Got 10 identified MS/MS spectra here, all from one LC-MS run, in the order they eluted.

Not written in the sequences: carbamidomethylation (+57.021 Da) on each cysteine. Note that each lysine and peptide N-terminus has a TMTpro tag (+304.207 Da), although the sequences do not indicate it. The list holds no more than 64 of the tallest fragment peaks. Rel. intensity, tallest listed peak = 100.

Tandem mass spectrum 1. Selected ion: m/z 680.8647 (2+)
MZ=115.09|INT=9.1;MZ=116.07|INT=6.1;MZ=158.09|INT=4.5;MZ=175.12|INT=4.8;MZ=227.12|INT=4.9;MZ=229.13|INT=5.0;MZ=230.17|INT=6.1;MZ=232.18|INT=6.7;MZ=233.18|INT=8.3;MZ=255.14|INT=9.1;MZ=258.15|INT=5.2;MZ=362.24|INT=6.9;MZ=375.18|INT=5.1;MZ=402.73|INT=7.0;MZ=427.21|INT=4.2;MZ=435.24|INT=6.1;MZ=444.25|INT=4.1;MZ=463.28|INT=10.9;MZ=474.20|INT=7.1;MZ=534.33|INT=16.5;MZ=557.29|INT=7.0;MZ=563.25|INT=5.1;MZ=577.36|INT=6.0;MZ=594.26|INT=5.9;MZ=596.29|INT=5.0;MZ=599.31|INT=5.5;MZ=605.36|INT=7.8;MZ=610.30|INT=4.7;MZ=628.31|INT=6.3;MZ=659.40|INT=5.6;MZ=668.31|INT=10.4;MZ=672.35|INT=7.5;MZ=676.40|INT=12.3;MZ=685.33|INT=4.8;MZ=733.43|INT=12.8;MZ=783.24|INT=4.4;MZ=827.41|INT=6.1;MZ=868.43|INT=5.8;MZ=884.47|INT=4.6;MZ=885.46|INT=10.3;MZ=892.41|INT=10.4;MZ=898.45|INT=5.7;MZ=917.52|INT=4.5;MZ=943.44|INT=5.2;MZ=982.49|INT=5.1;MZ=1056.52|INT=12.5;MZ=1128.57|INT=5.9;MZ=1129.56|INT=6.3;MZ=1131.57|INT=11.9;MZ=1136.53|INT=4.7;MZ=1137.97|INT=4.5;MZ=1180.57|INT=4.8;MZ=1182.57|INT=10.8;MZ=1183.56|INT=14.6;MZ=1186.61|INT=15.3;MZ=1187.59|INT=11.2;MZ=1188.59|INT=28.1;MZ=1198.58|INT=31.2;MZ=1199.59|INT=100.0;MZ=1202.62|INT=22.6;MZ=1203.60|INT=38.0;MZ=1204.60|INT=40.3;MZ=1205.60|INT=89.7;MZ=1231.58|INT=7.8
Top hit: SAAAAGPGQGGGR
Confidence in the match: confident
Monoisotopic mass: 1359.7180 Da
Intensity explained: 17%
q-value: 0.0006
Protein: Transmembrane protein 275 (TMEM275, A0A0U1RQS6)
Matched peaks: 175.12 y(1); 628.31 y(7); 685.33 y(8); 827.41 y(10); 898.45 y(11); 463.28 b(2); 534.33 b(3); 605.36 b(4); 676.40 b(5); 733.43 b(6); 1186.61 b(12); 158.09 y(1)-17; 668.31 y(8)-17; 577.36 a(4); 672.35 prec-17^2

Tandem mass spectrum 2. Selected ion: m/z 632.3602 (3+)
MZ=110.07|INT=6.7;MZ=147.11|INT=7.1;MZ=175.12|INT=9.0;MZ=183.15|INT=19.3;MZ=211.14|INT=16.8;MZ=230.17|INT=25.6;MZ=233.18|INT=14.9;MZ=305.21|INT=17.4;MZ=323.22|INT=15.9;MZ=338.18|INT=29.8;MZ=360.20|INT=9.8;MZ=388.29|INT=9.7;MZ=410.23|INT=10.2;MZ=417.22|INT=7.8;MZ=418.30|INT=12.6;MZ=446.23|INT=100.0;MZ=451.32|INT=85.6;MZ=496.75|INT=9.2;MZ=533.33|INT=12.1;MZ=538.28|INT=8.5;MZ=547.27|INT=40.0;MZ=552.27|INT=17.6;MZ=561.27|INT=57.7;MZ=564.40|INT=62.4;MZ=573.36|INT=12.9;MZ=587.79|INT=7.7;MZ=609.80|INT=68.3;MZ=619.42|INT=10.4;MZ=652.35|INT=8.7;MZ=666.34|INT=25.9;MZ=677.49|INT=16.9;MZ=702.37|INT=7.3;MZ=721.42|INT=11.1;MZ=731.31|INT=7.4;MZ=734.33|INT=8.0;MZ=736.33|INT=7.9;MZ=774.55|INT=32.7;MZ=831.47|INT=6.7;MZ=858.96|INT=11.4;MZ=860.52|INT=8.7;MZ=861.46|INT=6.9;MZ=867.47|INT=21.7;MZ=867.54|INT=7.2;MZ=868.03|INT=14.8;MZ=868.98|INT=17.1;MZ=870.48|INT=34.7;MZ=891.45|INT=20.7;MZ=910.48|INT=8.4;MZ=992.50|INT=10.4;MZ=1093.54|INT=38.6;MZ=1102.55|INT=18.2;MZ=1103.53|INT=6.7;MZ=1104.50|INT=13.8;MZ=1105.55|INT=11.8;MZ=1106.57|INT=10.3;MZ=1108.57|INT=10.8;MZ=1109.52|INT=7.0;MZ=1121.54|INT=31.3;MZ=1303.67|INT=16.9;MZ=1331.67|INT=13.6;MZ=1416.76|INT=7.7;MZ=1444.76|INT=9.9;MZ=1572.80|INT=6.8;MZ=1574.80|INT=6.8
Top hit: REEGDTEPLLK
Confidence in the match: confident
Monoisotopic mass: 1894.0657 Da
Intensity explained: 59%
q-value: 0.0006
Protein: Capping protein-inhibiting regulator of actin dynamics (CRACD, Q6ZU35)
Matched peaks: 451.32 y(1); 564.40 y(2); 677.49 y(3); 774.55 y(4); 360.20 b(3)^2; 891.45 b(5); 446.23 b(5)^2; 992.50 b(6); 496.75 b(6)^2; 1121.54 b(7); 561.27 b(7)^2; 609.80 b(8)^2; 1331.67 b(9); 666.34 b(9)^2; 1444.76 b(10); 1416.76 y(10)-18; 702.37 b(3)-17; 1103.53 b(7)-18; 1104.50 b(7)-17; 552.27 b(7)-18^2; 1093.54 a(7); 1303.67 a(9); 183.15 int. PL-28; 211.14 int. PL; 305.21 tag ion

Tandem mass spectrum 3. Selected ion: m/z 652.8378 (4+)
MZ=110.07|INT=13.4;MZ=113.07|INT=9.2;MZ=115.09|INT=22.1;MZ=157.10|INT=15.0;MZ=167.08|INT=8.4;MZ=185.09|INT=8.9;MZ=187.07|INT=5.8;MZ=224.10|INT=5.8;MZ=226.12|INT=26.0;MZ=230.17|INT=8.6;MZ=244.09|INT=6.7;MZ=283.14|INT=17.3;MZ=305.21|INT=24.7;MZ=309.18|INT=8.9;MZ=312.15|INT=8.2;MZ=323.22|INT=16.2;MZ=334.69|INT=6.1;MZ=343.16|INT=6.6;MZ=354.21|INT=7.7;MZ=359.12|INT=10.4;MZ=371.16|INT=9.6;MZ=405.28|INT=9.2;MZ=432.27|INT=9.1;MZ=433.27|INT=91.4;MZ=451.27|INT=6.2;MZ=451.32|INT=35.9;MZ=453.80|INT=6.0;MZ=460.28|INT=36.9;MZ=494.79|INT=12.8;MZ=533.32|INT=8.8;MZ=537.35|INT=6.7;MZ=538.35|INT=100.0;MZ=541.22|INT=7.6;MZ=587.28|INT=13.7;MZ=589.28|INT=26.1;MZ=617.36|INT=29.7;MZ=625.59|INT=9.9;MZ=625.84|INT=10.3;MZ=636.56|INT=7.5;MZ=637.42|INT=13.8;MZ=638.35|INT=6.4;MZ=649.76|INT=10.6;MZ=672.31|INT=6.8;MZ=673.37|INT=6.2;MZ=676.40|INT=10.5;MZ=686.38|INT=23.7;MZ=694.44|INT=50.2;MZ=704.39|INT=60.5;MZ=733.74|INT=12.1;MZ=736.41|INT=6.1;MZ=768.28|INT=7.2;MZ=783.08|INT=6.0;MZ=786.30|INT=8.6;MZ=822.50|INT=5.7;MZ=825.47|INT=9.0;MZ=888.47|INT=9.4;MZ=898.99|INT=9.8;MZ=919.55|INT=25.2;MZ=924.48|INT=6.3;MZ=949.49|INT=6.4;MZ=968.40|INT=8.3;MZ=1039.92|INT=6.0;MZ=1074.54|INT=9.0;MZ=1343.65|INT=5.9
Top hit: QPSSPSGEGDGGELSPQGVSK
Confidence in the match: confident
Monoisotopic mass: 2607.3273 Da
Intensity explained: 66%
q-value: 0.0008
Protein: Raftlin (RFTN1, Q14699)
Matched peaks: 451.32 y(1); 538.35 y(2); 637.42 y(3); 694.44 y(4); 822.50 y(5); 919.55 y(6); 460.28 y(6)^2; 433.27 b(1); 617.36 b(3); 704.39 b(4); 888.47 b(6); 1074.54 b(8); 451.27 y(6)-18^2; 494.79 y(7)-18^2; 673.37 y(11)-17^2; 686.38 b(4)-18; 405.28 a(1); 676.40 a(4); 157.10 int. GV; 167.08 int. PS-18; 185.09 int. PS; 187.07 int. GE; 226.12 int. PQ; 244.09 int. GEG; 283.14 int. PQG; 371.16 int. PSGE; 305.21 tag ion

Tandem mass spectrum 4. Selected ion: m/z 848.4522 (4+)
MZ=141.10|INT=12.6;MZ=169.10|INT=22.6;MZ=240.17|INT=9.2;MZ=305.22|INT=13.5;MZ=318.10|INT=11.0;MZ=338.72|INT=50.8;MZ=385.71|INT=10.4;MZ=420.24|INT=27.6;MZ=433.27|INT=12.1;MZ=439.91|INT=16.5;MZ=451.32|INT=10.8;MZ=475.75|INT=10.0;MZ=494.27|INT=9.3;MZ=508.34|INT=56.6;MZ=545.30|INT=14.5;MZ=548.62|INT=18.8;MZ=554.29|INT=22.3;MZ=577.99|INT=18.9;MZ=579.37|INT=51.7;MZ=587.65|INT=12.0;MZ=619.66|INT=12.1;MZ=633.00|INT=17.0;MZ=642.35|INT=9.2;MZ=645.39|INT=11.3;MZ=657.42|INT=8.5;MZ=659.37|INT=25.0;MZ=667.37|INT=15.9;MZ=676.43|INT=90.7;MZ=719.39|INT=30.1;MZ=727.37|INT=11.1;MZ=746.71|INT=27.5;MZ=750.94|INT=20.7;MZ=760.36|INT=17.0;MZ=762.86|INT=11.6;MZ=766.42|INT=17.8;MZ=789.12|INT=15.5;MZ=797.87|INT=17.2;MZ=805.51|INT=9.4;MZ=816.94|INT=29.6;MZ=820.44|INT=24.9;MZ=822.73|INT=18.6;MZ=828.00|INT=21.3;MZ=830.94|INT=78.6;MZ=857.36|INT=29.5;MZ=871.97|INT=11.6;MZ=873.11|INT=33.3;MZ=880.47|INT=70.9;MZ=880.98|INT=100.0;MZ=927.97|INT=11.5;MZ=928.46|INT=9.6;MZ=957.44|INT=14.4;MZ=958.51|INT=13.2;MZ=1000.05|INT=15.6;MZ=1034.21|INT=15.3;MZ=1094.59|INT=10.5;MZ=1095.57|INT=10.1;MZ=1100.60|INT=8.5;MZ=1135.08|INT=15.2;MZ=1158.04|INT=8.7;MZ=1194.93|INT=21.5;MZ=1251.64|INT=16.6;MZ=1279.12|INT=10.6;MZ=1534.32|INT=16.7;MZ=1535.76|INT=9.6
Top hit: AEHQDKVDEVPGLSGQSDDVPAGK
Confidence in the match: probable
Monoisotopic mass: 3389.7885 Da
Intensity explained: 38%
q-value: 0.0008
Protein: Breast carcinoma-amplified sequence 1 (BCAS1, O75363)
Matched peaks: 451.32 y(1); 508.34 y(2); 579.37 y(3); 676.43 y(4); 338.72 y(4)^2; 642.35 b(3); 385.71 b(4)^2; 659.37 b(6)^2; 439.91 b(6)^3; 766.42 b(8)^2; 830.94 b(9)^2; 554.29 b(9)^3; 880.47 b(10)^2; 619.66 b(11)^3; 494.27 y(7)-18^2

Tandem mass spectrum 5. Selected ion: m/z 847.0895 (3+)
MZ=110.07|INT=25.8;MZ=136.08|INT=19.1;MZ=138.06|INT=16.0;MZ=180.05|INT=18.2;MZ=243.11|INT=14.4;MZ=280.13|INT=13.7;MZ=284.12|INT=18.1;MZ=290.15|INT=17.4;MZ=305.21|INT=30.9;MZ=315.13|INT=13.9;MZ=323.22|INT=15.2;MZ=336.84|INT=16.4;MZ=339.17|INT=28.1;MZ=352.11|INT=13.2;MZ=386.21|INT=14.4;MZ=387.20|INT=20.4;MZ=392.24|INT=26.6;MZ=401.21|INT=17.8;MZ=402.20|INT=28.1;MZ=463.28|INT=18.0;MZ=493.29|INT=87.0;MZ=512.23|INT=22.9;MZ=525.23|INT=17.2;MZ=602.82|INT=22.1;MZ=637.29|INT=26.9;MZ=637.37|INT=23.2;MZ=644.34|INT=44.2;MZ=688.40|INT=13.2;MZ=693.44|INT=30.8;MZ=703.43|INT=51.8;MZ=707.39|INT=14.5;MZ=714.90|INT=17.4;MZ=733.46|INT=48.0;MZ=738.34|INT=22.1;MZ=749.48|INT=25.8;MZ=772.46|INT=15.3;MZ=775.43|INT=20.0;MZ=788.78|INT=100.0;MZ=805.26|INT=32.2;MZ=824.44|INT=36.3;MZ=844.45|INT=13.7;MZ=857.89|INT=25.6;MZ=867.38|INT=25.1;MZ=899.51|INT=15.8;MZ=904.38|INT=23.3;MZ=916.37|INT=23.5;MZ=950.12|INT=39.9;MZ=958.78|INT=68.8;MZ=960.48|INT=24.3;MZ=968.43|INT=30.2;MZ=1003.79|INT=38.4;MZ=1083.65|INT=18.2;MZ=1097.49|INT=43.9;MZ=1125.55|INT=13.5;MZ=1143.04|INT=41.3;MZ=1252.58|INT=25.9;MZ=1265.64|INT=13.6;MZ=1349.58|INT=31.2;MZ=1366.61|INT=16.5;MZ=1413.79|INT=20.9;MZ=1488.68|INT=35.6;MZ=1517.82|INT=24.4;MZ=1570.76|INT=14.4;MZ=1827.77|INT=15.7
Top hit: STPLSQPSANGVQTEGLDYDR
Confidence in the match: probable
Monoisotopic mass: 2538.2523 Da
Intensity explained: 23%
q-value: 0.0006
Protein: Protein enabled homolog (ENAH, Q8N8S7)
Matched peaks: 290.15 y(2); 738.34 y(6); 867.38 y(7); 968.43 y(8); 1252.58 y(11); 1366.61 y(12); 392.24 b(1); 493.29 b(2); 703.43 b(4); 1349.58 y(12)-17; 772.46 b(5)-18; 136.08 immonium Y; 305.21 tag ion

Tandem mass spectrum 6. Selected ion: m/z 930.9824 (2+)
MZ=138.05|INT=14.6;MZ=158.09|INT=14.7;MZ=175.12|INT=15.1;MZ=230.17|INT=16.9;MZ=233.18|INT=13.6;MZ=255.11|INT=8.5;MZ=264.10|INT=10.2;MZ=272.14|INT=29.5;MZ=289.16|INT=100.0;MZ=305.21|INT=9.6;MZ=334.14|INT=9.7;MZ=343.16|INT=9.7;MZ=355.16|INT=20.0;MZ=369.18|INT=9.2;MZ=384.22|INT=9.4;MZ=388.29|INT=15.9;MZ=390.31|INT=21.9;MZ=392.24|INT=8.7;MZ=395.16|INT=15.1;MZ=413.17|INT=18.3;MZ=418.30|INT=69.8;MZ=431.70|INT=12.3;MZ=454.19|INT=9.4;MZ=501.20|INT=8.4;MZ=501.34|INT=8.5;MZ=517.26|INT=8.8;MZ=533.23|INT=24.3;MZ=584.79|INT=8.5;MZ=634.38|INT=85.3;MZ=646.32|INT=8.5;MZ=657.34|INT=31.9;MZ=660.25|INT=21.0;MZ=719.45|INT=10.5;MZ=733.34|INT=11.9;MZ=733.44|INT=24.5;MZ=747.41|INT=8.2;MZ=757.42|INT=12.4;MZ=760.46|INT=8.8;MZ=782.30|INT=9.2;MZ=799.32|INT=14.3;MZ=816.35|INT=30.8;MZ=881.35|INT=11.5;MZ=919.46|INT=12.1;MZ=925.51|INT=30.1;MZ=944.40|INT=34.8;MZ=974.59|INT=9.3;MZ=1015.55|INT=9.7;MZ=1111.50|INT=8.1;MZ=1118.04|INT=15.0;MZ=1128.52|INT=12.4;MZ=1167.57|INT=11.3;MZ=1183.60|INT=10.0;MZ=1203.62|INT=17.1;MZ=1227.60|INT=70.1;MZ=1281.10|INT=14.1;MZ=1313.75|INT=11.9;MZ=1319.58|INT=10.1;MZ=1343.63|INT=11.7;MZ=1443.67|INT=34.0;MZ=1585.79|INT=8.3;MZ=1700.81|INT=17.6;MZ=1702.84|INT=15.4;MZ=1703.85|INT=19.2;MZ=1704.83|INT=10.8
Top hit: LTDVAIGAPGEEDNR
Confidence in the match: confident
Monoisotopic mass: 1859.9550 Da
Intensity explained: 54%
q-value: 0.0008
Protein: Integrin alpha-M (ITGAM, P11215)
Matched peaks: 175.12 y(1); 289.16 y(2); 533.23 y(4); 816.35 y(7); 944.40 y(9); 1128.52 y(11); 1227.60 y(12); 1443.67 y(14); 418.30 b(1); 634.38 b(3); 733.44 b(4); 974.59 b(7); 158.09 y(1)-17; 272.14 y(2)-17; 799.32 y(7)-17; 1111.50 y(11)-17; 501.34 b(2)-18; 390.31 a(1); 355.16 int. APGE; 413.17 int. PGEE

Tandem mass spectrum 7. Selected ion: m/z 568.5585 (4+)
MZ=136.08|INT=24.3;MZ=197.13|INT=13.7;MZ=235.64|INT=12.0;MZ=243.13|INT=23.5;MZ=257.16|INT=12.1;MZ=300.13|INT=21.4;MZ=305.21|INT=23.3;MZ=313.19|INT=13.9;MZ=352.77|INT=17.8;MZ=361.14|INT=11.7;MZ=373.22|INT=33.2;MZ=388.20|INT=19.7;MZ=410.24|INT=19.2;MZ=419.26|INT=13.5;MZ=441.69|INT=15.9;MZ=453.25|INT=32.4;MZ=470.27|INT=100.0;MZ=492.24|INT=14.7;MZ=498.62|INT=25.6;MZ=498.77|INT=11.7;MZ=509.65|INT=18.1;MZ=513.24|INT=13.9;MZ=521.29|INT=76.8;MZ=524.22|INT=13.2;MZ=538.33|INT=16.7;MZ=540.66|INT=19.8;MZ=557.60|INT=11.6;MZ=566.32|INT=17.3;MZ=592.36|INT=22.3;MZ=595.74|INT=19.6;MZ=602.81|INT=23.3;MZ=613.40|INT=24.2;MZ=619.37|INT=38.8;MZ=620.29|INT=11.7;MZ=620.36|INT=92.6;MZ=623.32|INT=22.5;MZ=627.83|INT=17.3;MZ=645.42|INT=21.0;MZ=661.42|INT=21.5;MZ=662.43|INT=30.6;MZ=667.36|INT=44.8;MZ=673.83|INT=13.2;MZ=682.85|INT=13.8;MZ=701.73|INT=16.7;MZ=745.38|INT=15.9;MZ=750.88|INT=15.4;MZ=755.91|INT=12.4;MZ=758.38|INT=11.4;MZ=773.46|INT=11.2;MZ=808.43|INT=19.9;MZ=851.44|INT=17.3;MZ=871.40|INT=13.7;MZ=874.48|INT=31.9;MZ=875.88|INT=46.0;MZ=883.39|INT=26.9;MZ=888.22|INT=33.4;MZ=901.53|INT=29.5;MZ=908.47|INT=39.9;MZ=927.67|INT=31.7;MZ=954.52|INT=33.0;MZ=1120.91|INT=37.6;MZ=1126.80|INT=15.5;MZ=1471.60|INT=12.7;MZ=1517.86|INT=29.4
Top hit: SEVIGDGNQIEIEIPPTR
Confidence in the match: probable
Monoisotopic mass: 2270.2079 Da
Intensity explained: 30%
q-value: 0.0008
Protein: Phenylalanine--tRNA ligase beta subunit (FARSB, Q9NSD9)
Matched peaks: 373.22 y(3); 470.27 y(4); 235.64 y(4)^2; 954.52 y(8); 521.29 b(2); 620.36 b(3); 453.25 y(4)-17; 566.32 y(5)-17; 592.36 a(3); 300.13 int. GNQ; 305.21 tag ion

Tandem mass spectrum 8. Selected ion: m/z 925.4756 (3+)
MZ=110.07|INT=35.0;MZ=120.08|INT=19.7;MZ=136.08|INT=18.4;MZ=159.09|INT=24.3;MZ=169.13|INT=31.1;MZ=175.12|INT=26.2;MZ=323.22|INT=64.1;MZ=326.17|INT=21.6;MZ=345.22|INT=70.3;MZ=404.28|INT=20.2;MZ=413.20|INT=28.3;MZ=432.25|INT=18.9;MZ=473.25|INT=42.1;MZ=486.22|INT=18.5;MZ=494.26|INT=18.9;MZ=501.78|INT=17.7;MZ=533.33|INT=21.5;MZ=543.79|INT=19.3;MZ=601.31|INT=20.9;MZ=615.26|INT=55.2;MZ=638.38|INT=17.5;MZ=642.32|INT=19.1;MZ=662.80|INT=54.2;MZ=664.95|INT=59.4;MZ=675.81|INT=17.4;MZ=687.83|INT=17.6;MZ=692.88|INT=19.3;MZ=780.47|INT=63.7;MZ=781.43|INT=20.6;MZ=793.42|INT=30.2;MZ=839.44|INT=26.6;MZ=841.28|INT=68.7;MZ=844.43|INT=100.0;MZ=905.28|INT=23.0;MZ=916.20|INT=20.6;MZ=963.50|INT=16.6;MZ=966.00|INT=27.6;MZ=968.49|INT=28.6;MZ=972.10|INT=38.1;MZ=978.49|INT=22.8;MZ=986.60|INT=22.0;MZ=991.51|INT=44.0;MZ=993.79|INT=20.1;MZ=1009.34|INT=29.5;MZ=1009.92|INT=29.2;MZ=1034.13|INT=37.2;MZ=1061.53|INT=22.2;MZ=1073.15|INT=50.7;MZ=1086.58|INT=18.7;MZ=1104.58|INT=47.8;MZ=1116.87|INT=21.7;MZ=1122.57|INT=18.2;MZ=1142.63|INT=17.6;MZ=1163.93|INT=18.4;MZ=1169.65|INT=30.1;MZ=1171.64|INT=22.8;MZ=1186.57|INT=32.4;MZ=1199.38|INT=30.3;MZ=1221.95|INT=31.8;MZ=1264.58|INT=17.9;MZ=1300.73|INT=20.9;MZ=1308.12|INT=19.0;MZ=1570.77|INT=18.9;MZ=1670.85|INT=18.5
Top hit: VENGEGTIPVESSDIVPTWDGIR
Confidence in the match: probable
Monoisotopic mass: 2773.4095 Da
Intensity explained: 28%
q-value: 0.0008
Protein: Double-stranded RNA-specific adenosine deaminase (ADAR, P55265)
Matched peaks: 175.12 y(1); 345.22 y(3); 844.43 y(7); 1670.85 y(15); 404.28 b(1); 533.33 b(2); 991.51 b(7); 1104.58 b(8); 1300.73 b(10); 1086.58 b(8)-18; 963.50 a(7); 326.17 int. PVE; 413.20 int. PVES; 615.26 int. PVESSD; 159.09 immonium W

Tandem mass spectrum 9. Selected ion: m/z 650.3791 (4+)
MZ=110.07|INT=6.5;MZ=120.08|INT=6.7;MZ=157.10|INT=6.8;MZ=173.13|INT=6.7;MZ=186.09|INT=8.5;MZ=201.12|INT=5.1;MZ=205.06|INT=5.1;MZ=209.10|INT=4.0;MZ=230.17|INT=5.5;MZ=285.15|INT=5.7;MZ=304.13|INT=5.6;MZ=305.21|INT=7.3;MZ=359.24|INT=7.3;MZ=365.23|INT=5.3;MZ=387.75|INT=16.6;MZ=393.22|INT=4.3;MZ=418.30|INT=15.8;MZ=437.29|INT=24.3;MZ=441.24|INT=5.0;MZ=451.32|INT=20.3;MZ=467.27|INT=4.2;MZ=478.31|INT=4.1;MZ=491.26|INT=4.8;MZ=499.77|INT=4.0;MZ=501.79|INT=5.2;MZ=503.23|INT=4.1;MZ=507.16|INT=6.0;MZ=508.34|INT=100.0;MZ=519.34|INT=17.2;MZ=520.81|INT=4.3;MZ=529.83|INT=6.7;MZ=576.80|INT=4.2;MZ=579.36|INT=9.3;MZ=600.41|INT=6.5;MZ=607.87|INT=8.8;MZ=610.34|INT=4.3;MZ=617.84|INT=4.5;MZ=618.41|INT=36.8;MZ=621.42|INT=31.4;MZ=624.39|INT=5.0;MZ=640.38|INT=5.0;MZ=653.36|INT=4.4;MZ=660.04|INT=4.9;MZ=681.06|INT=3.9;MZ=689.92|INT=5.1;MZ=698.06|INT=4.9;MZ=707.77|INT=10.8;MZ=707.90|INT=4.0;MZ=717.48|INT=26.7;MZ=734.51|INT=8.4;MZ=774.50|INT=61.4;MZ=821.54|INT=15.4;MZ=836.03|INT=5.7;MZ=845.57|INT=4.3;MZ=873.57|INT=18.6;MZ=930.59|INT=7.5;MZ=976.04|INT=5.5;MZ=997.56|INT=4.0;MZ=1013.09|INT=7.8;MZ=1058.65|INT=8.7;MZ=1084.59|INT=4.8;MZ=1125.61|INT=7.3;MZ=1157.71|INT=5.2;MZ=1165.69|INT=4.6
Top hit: ITVVGVGQVGM[Oxidation]ACAISILGK at M+1
Confidence in the match: probable
Monoisotopic mass: 2596.4941 Da
Intensity explained: 65%
Matched peaks: 451.32 y(1); 508.34 y(2); 621.42 y(3); 734.51 y(4); 821.54 y(5); 1165.69 y(8); 418.30 b(1); 519.34 b(2); 618.41 b(3); 717.48 b(4); 774.50 b(5); 873.57 b(6); 930.59 b(7); 1058.65 b(8); 1157.71 b(9); 359.24 y(4)-17^2; 600.41 b(3)-18; 845.57 a(6); 157.10 int. VG; 173.13 int. TV-28; 186.09 int. GQ; 201.12 int. TV; 205.06 int. GM[Oxidation]; 285.15 int. VGQ; 304.13 int. VGM[Oxidation]; 305.21 tag ion

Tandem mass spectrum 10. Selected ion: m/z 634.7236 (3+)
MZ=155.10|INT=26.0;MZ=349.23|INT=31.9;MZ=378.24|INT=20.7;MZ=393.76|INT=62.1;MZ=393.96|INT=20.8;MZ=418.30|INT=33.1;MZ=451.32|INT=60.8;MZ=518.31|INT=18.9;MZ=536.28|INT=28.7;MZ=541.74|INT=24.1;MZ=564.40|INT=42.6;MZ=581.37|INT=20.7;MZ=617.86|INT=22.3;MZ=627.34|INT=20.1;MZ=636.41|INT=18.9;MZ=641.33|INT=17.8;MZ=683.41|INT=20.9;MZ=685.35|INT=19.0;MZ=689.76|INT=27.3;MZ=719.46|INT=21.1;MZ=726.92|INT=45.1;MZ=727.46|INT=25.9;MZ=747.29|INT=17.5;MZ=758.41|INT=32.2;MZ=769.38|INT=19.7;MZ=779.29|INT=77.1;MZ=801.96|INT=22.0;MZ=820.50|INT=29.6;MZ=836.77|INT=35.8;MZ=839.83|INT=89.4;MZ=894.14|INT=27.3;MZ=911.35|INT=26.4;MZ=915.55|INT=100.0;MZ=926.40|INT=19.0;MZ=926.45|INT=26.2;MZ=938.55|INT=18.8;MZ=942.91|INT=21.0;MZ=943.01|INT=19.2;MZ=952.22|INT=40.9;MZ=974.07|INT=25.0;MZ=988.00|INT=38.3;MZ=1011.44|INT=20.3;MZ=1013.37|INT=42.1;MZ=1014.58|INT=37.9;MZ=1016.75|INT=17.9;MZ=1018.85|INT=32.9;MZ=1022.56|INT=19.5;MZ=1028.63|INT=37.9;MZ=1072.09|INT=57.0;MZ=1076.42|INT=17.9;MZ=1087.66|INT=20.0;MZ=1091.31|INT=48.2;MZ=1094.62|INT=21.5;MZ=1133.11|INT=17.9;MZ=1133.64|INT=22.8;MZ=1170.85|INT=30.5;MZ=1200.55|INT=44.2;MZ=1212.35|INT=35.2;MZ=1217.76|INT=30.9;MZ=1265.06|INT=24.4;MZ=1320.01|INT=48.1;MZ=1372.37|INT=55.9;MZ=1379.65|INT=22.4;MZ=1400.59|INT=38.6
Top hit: IPSLAELFYLK
Confidence in the match: probable
Monoisotopic mass: 1901.1523 Da
Intensity explained: 15%
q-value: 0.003
Protein: Cilia- and flagella-associated protein 410 (CFAP410, O43822)
Matched peaks: 451.32 y(1); 564.40 y(2); 727.46 y(3); 418.30 b(1); 915.55 b(6); 1028.63 b(7)

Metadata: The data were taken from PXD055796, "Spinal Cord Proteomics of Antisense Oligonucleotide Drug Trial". The sample originates from Homo sapiens. Sample conditions: run type: fraction series; material: spinal cord tissue; extract: high-pH reversed-phase peptide fraction; fraction: 55. Digestion enzyme: trypsin. The instrument in this experiment was Orbitrap Astral; ions were fragmented by HCD.